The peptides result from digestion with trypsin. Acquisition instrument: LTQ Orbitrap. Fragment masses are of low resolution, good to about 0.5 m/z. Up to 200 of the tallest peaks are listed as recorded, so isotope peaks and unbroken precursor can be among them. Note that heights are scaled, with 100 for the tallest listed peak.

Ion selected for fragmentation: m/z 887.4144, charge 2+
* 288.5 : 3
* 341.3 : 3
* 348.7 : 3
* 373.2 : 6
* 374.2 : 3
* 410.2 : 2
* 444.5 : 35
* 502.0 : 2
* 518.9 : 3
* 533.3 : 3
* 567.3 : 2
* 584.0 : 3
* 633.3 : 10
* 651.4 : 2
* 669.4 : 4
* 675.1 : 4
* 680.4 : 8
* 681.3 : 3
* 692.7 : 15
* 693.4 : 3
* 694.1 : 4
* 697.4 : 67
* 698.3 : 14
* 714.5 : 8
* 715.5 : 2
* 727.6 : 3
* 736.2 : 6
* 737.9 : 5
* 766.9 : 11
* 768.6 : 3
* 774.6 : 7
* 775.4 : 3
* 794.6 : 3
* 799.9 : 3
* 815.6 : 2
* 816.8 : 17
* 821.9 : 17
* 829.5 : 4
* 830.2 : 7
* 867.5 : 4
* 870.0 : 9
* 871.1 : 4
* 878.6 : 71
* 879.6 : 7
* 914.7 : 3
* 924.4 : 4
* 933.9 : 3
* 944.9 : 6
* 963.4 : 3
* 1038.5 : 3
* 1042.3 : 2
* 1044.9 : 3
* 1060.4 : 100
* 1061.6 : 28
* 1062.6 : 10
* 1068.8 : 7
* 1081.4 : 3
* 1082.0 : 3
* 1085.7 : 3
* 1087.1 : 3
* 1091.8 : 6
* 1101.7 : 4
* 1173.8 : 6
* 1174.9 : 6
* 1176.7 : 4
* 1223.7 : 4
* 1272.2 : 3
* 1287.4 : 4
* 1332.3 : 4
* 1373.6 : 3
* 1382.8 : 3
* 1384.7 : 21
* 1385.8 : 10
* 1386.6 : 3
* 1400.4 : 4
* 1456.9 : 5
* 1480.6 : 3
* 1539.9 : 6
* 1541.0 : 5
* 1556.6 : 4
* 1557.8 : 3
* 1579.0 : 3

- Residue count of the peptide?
  16 residues long.

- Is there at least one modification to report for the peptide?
  Yes, it bears oxidation on M3 and carbamidomethylation on C9.

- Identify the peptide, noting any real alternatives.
  #1 QNM(+15.99)PNIPNC(+57.02)SVEGVAK | high

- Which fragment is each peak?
  1060.4 y10; 878.6 precursor-H2O^2+; 697.4 b6-NH3; 1061.6 y10 isotope; 1384.7 y13; 692.7 y13^2+; 698.3 b6-NH3 isotope; 1385.8 y13 isotope; 714.5 b6; 373.2 b3-NH3; 1556.6 b14; 1085.7 b9; 1557.8 b14 isotope; 963.4 y9; 715.5 b6 isotope